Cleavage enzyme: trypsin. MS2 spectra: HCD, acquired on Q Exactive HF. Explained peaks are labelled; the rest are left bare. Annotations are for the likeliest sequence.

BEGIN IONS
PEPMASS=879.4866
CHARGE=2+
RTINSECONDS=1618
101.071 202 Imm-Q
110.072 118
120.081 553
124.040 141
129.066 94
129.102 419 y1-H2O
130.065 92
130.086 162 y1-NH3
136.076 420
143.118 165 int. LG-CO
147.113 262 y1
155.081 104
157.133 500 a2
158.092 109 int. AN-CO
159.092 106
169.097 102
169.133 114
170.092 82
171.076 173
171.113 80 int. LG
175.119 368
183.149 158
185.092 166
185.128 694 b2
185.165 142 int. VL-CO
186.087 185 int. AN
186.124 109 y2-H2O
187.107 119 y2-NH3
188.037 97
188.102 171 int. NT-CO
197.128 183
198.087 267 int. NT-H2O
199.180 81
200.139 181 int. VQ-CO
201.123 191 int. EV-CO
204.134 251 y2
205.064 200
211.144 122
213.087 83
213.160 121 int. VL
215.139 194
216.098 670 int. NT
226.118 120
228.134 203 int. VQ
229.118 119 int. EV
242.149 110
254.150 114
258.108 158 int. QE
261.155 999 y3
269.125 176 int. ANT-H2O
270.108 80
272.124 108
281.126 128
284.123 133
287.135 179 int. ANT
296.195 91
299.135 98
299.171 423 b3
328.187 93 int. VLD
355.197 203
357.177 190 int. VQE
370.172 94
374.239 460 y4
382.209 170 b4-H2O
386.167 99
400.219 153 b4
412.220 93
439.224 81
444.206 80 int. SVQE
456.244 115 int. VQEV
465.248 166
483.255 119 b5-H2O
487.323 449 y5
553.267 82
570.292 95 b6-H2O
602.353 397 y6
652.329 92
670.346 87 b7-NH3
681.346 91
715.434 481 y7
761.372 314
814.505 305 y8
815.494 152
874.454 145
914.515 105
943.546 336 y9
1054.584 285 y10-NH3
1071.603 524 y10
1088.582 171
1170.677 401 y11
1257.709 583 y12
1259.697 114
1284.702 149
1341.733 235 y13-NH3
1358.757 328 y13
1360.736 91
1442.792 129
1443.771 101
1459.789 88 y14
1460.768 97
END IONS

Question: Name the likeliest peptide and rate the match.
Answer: LANTTSVQEVLDLLGGK
Est. probability: 99%
Runners-up: none found

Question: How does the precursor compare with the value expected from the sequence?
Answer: Taking 879.4858 as the calculated m/z, the error equals +0.9 ppm.

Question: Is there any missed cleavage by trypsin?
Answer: The peptide contains none.

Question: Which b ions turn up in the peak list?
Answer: b2, b3 and b4.

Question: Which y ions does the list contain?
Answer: y1, y2, y3, y4, y5, y6, y7, y8, y9, y10, y11, y12, y13 and y14.